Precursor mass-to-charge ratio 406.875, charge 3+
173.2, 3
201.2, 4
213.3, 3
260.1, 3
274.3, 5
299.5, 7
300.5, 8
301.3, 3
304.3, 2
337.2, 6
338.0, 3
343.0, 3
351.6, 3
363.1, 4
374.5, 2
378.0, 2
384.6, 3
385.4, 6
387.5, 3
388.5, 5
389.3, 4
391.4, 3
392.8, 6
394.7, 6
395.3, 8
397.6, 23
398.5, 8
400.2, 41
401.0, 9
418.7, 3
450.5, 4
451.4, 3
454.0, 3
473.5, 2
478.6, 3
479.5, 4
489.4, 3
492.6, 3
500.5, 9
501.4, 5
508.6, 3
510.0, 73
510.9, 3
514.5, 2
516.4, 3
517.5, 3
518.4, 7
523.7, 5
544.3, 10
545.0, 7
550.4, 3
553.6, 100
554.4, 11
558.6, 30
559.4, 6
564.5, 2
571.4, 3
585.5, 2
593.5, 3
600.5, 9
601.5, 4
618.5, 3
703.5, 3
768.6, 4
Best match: LSLHSYDEVR [80%] or anything else [20%]
Measured neutral mass: 1217.603 Da
Fragment annotation: 201.2: b2+, 274.3: y2+, 510.0: y8++, 544.3: y9-H2O++, 553.6: y9++

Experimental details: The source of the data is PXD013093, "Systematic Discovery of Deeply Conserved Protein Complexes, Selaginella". The sample was sourced from Selaginella moellendorffii. Sample conditions: run type: fraction series; material: green tissue; extract: native protein extract, size exclusion chromatography; fraction: SEC fraction 04. The digest was prepared with trypsin. The mass spectrometer was Orbitrap Fusion Lumos. The fragment scans are low resolution (about ±0.5 m/z).